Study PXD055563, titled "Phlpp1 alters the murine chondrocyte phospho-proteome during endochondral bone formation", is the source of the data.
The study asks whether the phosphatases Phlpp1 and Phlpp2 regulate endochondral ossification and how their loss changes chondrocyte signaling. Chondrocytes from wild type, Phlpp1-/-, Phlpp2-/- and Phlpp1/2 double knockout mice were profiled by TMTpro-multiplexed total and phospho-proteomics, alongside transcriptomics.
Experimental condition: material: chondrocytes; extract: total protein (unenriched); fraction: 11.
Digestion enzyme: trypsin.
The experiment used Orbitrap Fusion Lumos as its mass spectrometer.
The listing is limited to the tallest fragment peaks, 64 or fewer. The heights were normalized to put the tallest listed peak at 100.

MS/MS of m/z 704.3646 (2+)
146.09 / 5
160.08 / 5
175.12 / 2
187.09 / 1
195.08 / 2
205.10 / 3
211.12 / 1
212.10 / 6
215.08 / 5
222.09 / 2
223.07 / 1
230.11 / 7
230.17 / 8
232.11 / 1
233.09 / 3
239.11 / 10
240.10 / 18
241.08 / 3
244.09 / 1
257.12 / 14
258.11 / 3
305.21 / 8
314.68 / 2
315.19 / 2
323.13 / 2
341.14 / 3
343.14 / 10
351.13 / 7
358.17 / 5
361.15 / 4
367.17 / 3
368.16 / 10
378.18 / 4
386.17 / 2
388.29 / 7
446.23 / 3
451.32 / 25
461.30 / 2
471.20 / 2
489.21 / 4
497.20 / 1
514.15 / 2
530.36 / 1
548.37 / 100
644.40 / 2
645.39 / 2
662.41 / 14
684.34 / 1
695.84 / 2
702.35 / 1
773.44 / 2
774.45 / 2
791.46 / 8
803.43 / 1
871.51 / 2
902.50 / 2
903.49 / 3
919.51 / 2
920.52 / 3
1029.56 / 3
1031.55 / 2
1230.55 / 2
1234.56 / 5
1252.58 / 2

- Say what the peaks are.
  - 451.32: y1
- 548.37: y2
- 662.41: y3
- 791.46: y4
- 919.51: y5
- 233.09: b2
- 361.15: b3
- 489.21: b4
- 530.36: y2-H2O
- 644.40: y3-H2O
- 645.39: y3-NH3
- 773.44: y4-H2O
- 1029.56: y6-H2O
- 215.08: b2-H2O
- 343.14: b3-H2O
- 471.20: b4-H2O
- 205.10: a2
- 695.84: p-NH3++
- 212.10: NP internal
- 230.11: TQ internal
- 240.10: QE-H2O internal
- 244.09: EN internal
- 257.12: QQ internal
- 258.11: QE internal
- 323.13: ENP-H2O internal
- 341.14: ENP internal
- 358.17: TQQ internal
- 368.16: QQE-H2O internal
- 386.17: QQE internal
- 305.21: tag ion

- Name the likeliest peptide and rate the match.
  MTQQQENPK(+304.21), 99%

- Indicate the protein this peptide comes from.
  Protein flightless-1 homolog (Flii, Q9JJ28), residues 1023 to 1031.